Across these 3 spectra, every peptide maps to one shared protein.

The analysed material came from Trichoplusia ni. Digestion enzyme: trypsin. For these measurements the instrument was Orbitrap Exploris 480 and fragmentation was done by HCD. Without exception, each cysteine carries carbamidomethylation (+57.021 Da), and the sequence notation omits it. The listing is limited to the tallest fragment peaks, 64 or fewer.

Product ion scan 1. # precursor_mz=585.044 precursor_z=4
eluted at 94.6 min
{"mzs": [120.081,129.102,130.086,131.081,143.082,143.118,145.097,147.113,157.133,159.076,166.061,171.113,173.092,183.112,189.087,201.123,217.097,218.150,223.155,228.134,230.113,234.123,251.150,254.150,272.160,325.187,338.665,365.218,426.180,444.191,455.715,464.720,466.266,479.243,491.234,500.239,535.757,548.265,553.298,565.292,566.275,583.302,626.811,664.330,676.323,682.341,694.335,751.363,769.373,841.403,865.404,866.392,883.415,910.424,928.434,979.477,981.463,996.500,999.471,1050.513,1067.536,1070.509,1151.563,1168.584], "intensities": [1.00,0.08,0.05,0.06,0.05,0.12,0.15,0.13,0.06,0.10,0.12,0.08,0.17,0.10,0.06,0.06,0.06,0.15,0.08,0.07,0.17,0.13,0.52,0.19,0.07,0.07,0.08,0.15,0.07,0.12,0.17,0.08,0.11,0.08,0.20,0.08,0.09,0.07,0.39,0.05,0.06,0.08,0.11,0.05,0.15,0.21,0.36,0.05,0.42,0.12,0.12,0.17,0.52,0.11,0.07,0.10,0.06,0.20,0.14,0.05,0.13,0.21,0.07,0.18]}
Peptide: LHPMSQFSAAVTALNSESTFAK
Estimated confidence: 0.99
Marked peaks: 120.081 [imm(F)]; 251.150 [b2]; 883.415 [y8]; 769.373 [y7]; 553.298 [y5]; 694.335 [b6]; 1070.509 [b10]; 682.341 [y6]; 996.500 [y9]; 491.234 [b9-H2O²⁺]; 254.150 [int. AVT-H2O]; 1168.584 [y11]; 230.113 [int. SAA]; 173.092 [int. TA]; 866.392 [y8-NH3]; 455.715 [b8-H2O²⁺]; 676.323 [b6-H2O]; 365.218 [y3]; 218.150 [y2]; 145.097 [int. TA-CO]; 999.471 [b9]; 147.113 [y1]; 1067.536 [y10]; 841.403 [b7]; 143.118 [int. AV-CO]; 444.191 [int. PMSQ]; 865.404 [y8-H2O]; 910.424 [b8-H2O]; 466.266 [y4]; 626.811 [b12-H2O²⁺]; 979.477 [y9-NH3]; 159.076 [int. SA]; 183.112 [y3²⁺]; 535.757 [b10²⁺]; 479.243 [b4]; 500.239 [b9²⁺]; 171.113 [int. AV]; 129.102 [y1-H2O]; 464.720 [b8²⁺]; 223.155 [a2]; 338.665 [b6-H2O²⁺]; 1151.563 [b11-H2O]; 272.160 [int. AVT]; 928.434 [b8]; 228.134 [int. LN]; 548.265 [b5-H2O]; 131.081 [int. SA-CO]; 981.463 [b9-H2O]; 201.123 [y2-NH3]; 566.275 [b5]; 189.087 [int. ST]; 1050.513 [y10-NH3]; 751.363 [y7-H2O]; 130.086 [y1-NH3]; 143.082 [int. AA]; 664.330 [y6-H2O]

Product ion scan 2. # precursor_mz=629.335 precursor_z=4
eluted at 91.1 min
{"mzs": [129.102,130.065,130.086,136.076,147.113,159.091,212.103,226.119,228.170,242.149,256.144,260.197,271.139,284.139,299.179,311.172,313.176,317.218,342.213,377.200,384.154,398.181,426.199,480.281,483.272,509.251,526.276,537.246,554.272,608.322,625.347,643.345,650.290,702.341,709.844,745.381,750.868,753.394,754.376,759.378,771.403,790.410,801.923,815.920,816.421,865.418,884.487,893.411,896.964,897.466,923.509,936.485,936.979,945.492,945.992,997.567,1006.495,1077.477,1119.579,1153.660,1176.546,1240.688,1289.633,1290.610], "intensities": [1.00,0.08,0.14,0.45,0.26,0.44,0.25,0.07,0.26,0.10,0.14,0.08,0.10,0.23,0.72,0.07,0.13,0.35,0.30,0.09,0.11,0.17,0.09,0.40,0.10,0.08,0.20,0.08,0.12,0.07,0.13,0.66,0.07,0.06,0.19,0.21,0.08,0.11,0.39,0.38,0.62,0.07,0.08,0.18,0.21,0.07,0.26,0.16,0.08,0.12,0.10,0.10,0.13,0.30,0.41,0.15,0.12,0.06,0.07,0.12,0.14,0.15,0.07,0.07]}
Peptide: VKNPWPNVDSHSGVLLQYYGLK
Estimated confidence: 0.99
Marked peaks: 129.102 [y1-H2O]; 643.345 [y5]; 771.403 [y6]; 136.076 [imm(Y)]; 159.091 [imm(W)]; 945.992 [y17²⁺ M+1]; 480.281 [y4]; 754.376 [y6-NH3]; 759.378 [b14²⁺]; 317.218 [y3]; 945.492 [y17²⁺]; 342.213 [b3]; 228.170 [b2]; 884.487 [y7]; 147.113 [y1]; 212.103 [int. NP]; 284.139 [int. PW]; 816.421 [b15²⁺ M+1]; 526.276 [int. KNPW]; 709.844 [b13²⁺]; 815.920 [b15²⁺]; 398.181 [int. NPW]; 997.567 [y8]; 1240.688 [y11]; 256.144 [int. PW-CO]; 130.086 [y1-NH3]; 313.176 [b5²⁺]; 936.979 [y17-NH3²⁺]; 625.347 [b5]; 897.466 [y16²⁺ M+1]; 1153.660 [y10]; 384.154 [int. YYG]; 936.485 [b17²⁺]; 242.149 [int. LQ]; 426.199 [int. PNVD]; 750.868 [b14-NH3²⁺]; 260.197 [y2]; 896.964 [y16²⁺]; 608.322 [b5-NH3]; 650.290 [int. PNVDSH]; 790.410 [y14²⁺]; 311.172 [int. PNV]

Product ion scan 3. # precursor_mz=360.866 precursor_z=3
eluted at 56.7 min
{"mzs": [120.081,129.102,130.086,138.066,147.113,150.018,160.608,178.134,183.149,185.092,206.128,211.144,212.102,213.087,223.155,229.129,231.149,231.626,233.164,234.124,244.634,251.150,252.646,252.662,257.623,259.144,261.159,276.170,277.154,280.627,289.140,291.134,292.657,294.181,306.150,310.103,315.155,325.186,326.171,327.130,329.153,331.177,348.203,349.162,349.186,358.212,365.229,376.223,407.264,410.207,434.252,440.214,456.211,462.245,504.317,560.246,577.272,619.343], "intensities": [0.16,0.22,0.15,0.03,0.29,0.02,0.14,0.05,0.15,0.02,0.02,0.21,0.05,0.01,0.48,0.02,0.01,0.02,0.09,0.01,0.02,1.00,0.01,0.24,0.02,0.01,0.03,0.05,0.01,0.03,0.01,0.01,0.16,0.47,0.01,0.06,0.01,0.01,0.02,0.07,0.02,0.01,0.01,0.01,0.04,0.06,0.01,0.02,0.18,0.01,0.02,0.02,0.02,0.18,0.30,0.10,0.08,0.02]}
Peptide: HLPNDPLFK
Estimated confidence: 0.99
Marked peaks: 251.150 [b2]; 223.155 [a2]; 294.181 [y2]; 504.317 [y4]; 147.113 [y1]; 252.662 [y4²⁺]; 129.102 [y1-H2O]; 211.144 [int. LP]; 462.245 [b4]; 407.264 [y3]; 120.081 [imm(F)]; 183.149 [int. LP-CO]; 130.086 [y1-NH3]; 560.246 [b5-NH3]; 233.164 [int. LF-CO]; 577.272 [b5]; 327.130 [int. PND]; 358.212 [int. PLF]; 276.170 [y2-H2O]; 212.102 [int. PN]; 261.159 [int. LF]; 280.627 [b5-NH3²⁺]; 329.153 [b6-NH3²⁺]; 231.626 [b4²⁺]; 440.214 [int. LPND]; 326.171 [int. DPL]; 434.252 [a4]; 185.092 [int. DP-CO]; 619.343 [y5]; 348.203 [b3]; 277.154 [y2-NH3]; 289.140 [b5²⁺]; 213.087 [int. DP]; 325.186 [int. LPN]

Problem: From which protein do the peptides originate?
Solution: Citrate synthase (LOC113496076, A0A7E5VS57).

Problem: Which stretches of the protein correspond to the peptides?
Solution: LHPMSQFSAAVTALNSESTFAK (164-185), HLPNDPLFK (369-377), VKNPWPNVDSHSGVLLQYYGLK (396-417).

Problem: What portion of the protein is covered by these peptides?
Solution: The sequence coverage is 53 of 465 residues, equal to 11%.